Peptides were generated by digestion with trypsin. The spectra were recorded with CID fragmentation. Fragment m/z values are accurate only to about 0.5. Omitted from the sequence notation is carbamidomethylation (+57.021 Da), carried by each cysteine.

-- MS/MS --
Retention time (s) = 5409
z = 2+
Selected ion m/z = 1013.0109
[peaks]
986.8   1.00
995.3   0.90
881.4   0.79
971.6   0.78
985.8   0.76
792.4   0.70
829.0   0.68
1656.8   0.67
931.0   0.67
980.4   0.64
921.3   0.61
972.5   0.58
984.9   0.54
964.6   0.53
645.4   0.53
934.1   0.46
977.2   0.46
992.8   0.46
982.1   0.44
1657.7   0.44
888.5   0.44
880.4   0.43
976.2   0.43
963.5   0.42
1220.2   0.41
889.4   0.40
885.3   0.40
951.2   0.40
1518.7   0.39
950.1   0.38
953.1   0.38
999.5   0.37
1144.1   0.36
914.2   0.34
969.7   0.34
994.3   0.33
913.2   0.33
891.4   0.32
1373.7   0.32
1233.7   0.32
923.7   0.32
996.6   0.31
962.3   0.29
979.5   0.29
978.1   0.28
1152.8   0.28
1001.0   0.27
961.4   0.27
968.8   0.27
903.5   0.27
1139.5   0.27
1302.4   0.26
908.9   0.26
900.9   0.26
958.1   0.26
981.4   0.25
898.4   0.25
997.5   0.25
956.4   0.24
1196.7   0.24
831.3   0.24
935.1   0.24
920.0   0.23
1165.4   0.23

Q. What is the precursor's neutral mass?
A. 2024.007 Da, where the mass equals 2 times (m/z − 1.00728).

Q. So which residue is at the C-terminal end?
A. Arginine, symbol R.

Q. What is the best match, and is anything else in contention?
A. TGPLPADSFTFVFPIMER
Certainty: 99%
Competing matches: nothing close

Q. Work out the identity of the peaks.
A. 645.4 is y5; 792.4 is y6; 829.0 is y14^2+; 891.4 is y7; 934.1 is y16^2+; 1139.5 is y9; 1233.7 is b12; 1373.7 is y11; 1656.8 is y14; 1657.7 is y14 isotope

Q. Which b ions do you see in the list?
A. b12.